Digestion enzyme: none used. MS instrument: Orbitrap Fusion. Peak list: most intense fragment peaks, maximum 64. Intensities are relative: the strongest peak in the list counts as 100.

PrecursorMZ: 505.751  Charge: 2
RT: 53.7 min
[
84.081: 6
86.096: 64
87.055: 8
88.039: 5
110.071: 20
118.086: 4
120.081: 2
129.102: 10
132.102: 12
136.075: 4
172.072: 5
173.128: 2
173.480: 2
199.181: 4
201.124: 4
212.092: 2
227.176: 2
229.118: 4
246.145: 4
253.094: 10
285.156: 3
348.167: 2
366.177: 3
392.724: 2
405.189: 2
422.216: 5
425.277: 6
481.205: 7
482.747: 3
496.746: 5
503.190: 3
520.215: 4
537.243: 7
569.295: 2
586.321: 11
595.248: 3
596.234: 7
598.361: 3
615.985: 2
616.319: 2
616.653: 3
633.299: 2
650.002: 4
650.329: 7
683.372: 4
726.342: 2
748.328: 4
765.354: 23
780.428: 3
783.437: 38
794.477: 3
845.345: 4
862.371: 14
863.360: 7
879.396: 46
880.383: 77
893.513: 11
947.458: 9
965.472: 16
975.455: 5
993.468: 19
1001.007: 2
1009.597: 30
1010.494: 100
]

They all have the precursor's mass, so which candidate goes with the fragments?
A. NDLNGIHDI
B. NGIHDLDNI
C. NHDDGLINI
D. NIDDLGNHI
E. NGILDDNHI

It is B, NGIHDLDNI. The b and y ion matches total 2 for A, 10 for B, 4 for C, 2 for D and 5 for E.

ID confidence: firm
What each peak is: 1010.494 [prec+] | 86.096 [imm(L/I)] | 879.396 [b8+] | 765.354 [b7+] | 110.071 [imm(H)] | 862.371 [b8-NH3+] | 132.102 [y1+] | 87.055 [a1+] | 537.243 [b5+] | 481.205 [int. HDLD] | 650.329 [b6+] | 496.746 [prec-H2O++] | 88.039 [imm(D)] | 172.072 [b2+] | 422.216 [b4+] | 246.145 [y2+] | 520.215 [b5-NH3+] | 229.118 [y2-NH3+] | 748.328 [b7-NH3+] | 366.177 [int. IHD] | 285.156 [b3+] | 633.299 [b6-NH3+] | 405.189 [b4-NH3+] | 726.342 [y6+]